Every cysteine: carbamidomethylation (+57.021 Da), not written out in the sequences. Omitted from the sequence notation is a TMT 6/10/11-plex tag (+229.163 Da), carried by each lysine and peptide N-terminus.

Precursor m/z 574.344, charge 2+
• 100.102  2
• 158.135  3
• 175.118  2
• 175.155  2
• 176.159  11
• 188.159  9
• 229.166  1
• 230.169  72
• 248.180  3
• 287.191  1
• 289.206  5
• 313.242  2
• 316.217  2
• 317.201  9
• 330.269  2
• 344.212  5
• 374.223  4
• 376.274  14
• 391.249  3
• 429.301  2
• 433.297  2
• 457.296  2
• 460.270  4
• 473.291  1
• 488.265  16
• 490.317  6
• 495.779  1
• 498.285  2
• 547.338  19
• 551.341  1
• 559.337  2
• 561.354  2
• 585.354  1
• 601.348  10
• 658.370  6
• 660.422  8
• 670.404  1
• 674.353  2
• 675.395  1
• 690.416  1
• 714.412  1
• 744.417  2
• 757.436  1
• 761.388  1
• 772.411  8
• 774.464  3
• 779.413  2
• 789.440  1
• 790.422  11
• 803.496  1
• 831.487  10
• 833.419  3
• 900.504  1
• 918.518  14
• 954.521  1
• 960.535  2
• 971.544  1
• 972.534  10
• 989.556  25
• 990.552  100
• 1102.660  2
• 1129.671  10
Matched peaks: 376.274 [y1+]; 490.317 [y2+]; 547.338 [y3+]; 660.422 [y4+]; 774.464 [y5+]; 831.487 [y6+]; 317.201 [b1+]; 374.223 [b2+]; 488.265 [b3+]; 601.348 [b4+]; 658.370 [b5+]; 772.411 [b6+]; 473.291 [y2-NH3+]; 757.436 [y5-NH3+]; 289.206 [a1+]; 460.270 [a3+]; 744.417 [a6+]; 230.169 [tag ion]
Call: SGNLGNK (99%)
Elemental formula: C43[13C]8H88N12[15N]2O15
Intensity explained: 44%
Cleavages seen: 6 of 6
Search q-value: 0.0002
Protein match: MAM domain-containing protein (NEMVEDRAFT_v1g199073, A7RM00)
Residues: 151-157
Protein's organism: Nematostella vectensis
Precursor neutral mass: 1146.673 Da
Residues the ladder does not order: none

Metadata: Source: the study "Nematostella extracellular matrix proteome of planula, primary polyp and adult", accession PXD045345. Origin (species): Nematostella vectensis. The digest was prepared with trypsin. The experiment used Q Exactive as its mass spectrometer.